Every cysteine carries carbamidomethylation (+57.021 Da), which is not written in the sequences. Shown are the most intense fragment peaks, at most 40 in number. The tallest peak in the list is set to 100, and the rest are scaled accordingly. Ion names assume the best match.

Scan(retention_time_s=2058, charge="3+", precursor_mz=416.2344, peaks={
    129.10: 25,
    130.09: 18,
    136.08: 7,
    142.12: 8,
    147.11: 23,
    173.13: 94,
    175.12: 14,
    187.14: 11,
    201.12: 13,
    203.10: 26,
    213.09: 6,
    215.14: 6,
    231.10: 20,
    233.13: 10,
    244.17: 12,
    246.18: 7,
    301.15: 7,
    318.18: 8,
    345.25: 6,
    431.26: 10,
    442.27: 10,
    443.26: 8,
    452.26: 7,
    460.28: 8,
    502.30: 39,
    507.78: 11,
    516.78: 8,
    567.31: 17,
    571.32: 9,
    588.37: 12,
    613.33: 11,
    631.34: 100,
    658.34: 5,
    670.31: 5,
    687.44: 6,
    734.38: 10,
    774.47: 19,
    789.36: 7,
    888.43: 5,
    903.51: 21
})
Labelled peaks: 129.10 y1-H2O, 130.09 y1-NH3, 147.11 y1, 173.13 y3^2, 187.14 a2, 203.10 internal TE-CO, 213.09 internal TE-H2O, 215.14 b2, 231.10 internal TE, 246.18 y2, 345.25 y3, 442.27 y4-H2O, 452.26 y8^2, 460.28 y4, 507.78 y9-H2O^2, 516.78 y9^2, 567.31 y10^2, 588.37 y5, 687.44 y6, 774.47 y7, 903.51 y8
Likeliest peptide: LTEESVKDVVK, probability 99%
PTMs: none
Calculated mass: 1245.6816 Da
Matched intensity: 56%
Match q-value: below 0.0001
Source protein: CRAL-TRIO domain-containing protein (KIW84_041872, A0A9D4X9S3)
Position in protein: 106-116

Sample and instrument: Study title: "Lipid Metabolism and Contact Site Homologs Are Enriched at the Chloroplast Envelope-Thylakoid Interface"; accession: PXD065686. The origin of the sample is Lathyrus oleraceus. Protease used: trypsin. Instrument | Orbitrap Eclipse.